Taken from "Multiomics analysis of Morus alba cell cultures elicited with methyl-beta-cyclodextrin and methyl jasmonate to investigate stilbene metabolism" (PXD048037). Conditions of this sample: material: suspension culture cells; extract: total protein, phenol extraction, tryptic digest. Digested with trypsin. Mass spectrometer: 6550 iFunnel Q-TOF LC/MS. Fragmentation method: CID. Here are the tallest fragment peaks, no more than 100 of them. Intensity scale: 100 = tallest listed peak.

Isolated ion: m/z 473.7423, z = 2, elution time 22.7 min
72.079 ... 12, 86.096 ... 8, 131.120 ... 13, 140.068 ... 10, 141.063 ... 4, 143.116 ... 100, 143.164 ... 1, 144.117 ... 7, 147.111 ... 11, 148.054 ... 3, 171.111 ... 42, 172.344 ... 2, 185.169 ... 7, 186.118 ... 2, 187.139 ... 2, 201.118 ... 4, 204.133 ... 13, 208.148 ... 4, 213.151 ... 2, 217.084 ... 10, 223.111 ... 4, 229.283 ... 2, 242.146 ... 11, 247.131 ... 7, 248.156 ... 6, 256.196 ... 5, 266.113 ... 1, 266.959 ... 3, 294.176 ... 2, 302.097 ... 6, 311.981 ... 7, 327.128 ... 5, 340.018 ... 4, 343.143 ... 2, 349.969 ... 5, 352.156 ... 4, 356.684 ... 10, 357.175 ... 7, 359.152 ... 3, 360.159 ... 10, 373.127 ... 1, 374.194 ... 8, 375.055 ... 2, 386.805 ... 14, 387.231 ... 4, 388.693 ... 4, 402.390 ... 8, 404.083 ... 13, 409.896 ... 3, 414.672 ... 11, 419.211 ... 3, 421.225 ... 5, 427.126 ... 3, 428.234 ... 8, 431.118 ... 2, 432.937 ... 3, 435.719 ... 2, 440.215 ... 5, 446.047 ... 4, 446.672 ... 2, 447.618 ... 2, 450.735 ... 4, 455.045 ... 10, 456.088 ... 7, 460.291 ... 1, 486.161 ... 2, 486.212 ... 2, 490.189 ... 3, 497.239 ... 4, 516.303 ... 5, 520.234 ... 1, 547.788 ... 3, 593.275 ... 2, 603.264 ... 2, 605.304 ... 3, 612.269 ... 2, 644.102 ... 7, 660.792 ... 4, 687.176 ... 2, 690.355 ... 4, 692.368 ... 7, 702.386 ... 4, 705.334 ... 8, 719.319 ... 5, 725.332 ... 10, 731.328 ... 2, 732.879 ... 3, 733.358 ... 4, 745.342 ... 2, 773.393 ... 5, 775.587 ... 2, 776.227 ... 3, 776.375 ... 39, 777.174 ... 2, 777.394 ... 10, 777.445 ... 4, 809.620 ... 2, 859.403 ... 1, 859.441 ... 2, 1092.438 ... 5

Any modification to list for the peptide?
The answer is no.

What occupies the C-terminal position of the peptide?
K, lysine.

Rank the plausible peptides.
GIADEGSIGK
Confidence: 90%

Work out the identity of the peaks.
86.096 imm L/I | 143.116 a2 | 147.111 y1 | 171.111 b2 | 204.133 y2 | 242.146 b3 | 302.097 DEG internal | 357.175 b4 | 387.231 y4-NH3 | 388.693 y8²⁺ | 486.212 b5 | 612.269 b7-H2O | 705.334 y7 | 725.332 b8-H2O | 776.375 y8

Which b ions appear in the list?
b2, b3, b4 and b5.

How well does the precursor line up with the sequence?
The theoretical value, m/z 473.7456, yields a relative error of -7.0 ppm.